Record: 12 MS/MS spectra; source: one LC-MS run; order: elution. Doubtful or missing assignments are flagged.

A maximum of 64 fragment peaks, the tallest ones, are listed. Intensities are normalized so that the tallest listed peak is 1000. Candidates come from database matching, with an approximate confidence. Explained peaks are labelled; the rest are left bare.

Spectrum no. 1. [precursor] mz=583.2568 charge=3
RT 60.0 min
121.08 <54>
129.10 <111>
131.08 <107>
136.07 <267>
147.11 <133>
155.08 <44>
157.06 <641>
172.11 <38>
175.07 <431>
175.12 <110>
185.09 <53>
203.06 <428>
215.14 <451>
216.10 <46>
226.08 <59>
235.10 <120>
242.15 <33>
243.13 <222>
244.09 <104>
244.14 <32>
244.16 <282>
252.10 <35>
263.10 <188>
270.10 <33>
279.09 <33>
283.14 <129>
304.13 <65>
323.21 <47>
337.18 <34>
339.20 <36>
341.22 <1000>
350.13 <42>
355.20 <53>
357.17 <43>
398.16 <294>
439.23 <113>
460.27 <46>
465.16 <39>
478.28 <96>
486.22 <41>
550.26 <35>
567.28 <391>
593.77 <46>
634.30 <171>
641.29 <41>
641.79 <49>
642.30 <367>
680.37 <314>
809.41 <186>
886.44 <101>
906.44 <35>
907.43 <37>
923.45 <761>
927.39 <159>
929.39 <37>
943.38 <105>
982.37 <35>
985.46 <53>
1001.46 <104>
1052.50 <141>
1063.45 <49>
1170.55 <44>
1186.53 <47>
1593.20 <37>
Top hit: unknown

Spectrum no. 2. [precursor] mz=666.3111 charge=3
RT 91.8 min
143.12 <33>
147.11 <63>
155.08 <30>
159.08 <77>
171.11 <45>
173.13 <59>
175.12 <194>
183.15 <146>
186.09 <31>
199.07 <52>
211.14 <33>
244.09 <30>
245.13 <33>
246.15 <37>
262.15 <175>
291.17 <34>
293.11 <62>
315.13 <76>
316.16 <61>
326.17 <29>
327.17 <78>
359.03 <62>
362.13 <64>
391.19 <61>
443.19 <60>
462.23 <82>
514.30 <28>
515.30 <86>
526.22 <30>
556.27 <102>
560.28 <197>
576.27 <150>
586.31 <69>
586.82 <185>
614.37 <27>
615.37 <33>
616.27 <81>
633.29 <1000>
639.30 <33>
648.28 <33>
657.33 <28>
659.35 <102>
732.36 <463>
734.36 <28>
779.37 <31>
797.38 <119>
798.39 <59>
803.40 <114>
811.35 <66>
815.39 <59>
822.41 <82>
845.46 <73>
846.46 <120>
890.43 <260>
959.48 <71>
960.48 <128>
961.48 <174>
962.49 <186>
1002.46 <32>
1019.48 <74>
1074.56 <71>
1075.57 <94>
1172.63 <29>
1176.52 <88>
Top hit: unassigned

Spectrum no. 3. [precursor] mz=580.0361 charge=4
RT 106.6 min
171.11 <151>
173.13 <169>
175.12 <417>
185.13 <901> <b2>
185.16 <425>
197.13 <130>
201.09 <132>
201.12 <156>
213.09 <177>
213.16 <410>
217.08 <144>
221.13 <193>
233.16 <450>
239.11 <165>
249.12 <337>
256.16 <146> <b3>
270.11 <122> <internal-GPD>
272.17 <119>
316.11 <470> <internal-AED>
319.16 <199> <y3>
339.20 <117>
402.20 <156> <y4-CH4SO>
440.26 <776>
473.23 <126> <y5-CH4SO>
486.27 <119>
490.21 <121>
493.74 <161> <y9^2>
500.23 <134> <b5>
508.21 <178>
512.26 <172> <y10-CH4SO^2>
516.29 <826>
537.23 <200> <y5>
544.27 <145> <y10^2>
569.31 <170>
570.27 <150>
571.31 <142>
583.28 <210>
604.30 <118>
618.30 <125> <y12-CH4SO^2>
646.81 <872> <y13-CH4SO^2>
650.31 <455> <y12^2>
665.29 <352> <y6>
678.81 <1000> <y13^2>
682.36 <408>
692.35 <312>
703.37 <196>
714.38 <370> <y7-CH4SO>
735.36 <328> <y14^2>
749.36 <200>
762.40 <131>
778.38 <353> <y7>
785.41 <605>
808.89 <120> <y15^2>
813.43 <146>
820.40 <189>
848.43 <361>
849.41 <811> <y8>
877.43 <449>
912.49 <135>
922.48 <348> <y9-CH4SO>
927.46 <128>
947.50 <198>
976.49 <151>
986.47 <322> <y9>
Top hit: LAAEDVTFIGPDTHAIQAM(ox)GDK as its M+1 isotope (0.99)

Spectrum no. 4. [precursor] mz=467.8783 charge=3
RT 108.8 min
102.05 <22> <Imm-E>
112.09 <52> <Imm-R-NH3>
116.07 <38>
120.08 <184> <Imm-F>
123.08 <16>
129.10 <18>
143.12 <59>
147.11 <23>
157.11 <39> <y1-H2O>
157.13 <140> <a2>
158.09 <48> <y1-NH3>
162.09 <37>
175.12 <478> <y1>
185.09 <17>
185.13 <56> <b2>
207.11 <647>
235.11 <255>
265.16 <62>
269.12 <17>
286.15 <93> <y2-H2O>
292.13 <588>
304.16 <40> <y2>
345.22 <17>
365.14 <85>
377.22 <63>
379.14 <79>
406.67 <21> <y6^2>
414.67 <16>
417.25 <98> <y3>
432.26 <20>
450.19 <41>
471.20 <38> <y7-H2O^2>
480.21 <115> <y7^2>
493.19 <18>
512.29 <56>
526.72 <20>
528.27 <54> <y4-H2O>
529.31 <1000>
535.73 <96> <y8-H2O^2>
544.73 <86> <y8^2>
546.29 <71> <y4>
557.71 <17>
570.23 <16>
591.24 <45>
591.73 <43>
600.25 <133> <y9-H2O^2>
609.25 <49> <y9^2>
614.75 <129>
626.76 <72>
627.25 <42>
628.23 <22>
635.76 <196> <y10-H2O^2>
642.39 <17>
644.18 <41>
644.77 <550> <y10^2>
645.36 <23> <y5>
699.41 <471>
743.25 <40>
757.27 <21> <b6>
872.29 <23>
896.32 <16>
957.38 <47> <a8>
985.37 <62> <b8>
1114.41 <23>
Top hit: IAEEFEVELER and a calcium ion in place of two protons (+37.947 Da), position not fixed by the fragments (0.90)

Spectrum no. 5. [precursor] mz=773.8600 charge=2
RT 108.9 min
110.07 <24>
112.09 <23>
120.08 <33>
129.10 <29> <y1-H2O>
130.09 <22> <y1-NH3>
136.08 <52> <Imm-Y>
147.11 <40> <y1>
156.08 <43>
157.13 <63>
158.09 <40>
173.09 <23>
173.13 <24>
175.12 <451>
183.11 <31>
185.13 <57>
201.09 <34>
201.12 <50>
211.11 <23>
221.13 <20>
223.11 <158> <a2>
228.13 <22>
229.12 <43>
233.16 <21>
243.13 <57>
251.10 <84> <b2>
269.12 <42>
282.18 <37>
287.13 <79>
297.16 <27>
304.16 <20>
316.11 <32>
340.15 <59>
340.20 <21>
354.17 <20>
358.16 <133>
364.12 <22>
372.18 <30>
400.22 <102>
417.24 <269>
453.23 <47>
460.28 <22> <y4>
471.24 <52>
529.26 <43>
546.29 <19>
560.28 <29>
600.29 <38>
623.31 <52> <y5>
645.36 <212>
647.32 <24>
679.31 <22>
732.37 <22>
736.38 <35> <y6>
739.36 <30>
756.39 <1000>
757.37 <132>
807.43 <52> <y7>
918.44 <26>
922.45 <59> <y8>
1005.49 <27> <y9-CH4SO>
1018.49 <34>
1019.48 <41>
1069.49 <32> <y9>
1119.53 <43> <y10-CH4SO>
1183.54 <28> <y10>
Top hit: SYLNM(ox)DAIM(diox)EAIK (0.40)

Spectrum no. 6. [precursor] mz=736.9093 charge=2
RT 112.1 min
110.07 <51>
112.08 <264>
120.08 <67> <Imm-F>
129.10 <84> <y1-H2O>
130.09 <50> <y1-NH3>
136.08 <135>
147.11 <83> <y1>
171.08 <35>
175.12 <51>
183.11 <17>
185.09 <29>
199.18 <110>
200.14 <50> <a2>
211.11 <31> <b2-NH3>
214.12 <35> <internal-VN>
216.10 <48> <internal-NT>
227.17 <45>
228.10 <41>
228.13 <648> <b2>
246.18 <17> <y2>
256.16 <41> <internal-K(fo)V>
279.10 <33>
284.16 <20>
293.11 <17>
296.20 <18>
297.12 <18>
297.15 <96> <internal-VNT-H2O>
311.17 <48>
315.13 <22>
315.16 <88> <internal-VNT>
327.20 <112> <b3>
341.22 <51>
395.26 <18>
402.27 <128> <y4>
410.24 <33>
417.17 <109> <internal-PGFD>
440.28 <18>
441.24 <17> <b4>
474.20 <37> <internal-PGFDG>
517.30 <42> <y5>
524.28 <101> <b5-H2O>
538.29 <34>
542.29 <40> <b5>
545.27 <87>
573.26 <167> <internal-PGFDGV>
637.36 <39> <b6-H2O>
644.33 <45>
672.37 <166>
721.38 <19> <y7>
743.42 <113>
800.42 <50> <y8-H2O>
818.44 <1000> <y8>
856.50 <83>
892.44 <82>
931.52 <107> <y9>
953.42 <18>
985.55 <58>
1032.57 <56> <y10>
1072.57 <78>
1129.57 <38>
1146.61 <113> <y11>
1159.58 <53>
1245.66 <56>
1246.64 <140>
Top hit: AK(fo)VNTIPGFDGVVK (0.85)

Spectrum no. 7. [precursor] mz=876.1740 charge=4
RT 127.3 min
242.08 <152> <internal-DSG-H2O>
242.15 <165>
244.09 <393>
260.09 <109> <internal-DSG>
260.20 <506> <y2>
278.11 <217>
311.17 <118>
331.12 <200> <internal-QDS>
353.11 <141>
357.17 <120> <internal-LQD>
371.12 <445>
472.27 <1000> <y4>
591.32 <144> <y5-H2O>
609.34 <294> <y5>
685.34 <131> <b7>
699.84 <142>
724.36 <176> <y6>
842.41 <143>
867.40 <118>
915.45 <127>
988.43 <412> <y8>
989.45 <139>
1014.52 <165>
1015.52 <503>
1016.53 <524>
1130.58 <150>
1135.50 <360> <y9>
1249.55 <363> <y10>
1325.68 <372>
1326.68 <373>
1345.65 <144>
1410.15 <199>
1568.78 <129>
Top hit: LLQDSGAPDGTLNIIHGQHDAVNFIC(triox)DHPDIK (0.40)

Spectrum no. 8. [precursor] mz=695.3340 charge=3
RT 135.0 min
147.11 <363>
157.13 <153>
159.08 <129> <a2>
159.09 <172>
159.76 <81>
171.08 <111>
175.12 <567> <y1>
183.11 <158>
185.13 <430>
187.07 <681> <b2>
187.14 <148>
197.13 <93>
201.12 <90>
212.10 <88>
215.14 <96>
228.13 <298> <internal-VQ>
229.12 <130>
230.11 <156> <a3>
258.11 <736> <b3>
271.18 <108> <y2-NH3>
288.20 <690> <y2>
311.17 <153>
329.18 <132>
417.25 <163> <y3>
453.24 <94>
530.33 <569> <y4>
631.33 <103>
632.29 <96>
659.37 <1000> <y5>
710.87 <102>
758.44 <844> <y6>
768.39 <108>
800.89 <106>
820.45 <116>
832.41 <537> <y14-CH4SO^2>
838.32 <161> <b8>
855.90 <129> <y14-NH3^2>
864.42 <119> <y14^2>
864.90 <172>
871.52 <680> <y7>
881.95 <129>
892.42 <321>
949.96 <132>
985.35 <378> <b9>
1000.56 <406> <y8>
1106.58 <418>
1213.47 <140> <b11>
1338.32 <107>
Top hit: ADAVQDSEM(ox)VELVELEIR and a sodium ion in place of a proton (+21.982 Da), position not fixed by the fragments (0.90)

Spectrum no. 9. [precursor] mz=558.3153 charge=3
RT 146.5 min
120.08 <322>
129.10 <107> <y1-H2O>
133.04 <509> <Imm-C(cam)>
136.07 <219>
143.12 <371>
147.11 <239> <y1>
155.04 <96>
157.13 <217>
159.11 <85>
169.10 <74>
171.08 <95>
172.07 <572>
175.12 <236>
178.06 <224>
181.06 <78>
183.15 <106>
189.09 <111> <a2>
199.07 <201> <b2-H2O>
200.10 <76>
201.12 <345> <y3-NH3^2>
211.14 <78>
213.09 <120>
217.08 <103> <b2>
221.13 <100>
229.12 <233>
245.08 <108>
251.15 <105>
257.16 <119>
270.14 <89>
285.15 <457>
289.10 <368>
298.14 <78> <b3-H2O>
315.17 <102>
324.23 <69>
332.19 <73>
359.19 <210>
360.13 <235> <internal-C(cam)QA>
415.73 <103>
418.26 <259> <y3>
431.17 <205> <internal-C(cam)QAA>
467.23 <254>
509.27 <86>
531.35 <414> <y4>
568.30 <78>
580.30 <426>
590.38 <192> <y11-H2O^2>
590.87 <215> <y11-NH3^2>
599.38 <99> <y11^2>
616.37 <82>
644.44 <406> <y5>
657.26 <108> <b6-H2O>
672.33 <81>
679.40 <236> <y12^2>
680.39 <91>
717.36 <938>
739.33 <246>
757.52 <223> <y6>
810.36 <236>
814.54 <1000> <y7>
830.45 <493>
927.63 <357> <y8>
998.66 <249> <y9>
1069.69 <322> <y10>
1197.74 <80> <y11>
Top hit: ESVC(cam)QAALGLILK(me)EK (0.75) / ESVC(cam)QAALGLILKE(me)K (0.15)
Same sequence; the site is what is uncertain.

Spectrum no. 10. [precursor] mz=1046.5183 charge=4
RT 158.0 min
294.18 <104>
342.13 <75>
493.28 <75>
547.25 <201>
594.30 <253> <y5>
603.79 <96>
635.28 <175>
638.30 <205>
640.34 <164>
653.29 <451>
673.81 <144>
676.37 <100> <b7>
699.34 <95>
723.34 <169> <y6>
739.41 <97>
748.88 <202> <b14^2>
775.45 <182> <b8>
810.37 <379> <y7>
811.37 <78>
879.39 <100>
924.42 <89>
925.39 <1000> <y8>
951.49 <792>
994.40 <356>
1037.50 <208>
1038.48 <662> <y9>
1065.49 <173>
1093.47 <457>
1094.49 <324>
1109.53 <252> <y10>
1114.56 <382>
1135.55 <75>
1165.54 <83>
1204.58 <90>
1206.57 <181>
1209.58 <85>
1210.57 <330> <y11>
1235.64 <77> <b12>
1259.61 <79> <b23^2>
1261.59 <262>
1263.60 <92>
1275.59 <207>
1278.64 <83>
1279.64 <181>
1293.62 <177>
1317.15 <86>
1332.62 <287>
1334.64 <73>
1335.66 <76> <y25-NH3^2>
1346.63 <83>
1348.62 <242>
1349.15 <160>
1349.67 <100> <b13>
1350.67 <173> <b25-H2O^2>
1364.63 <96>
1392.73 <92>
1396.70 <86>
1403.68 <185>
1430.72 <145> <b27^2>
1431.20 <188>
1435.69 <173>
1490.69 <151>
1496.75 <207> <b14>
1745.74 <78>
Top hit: AALPSHVVTMLDNFPTNLHPM(ox)SQLSAAITALN(deam)SESNFAR (0.80)

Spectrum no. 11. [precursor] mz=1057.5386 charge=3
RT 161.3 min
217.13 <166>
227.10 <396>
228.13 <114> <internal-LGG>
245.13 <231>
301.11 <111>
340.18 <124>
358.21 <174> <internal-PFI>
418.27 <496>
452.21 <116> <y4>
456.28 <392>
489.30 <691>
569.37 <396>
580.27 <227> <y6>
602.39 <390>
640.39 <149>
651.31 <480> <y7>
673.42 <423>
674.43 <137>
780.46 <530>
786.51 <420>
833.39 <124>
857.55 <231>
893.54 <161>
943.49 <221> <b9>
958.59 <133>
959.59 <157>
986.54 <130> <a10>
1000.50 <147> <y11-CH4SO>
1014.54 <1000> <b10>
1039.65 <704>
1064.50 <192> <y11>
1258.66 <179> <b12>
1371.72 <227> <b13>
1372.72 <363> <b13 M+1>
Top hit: RVSMELGGLAPFIVFDSANVDQAVAGAM(ox)ASK as its M+3 isotope (0.90)

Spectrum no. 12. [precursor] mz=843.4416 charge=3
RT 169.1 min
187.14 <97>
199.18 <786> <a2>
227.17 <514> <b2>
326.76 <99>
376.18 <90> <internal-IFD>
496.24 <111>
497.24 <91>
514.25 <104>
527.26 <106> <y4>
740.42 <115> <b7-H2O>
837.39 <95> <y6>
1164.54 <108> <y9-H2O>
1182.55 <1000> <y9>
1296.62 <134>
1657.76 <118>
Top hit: LILSETTIFDVLPTFFYHENK as its M+1 isotope (0.60)

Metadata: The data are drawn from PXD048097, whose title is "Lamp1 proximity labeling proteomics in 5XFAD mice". Taxon: Mus musculus. Proteins were proteolysed with trypsin. The spectra come from Q Exactive, and fragmentation was by HCD.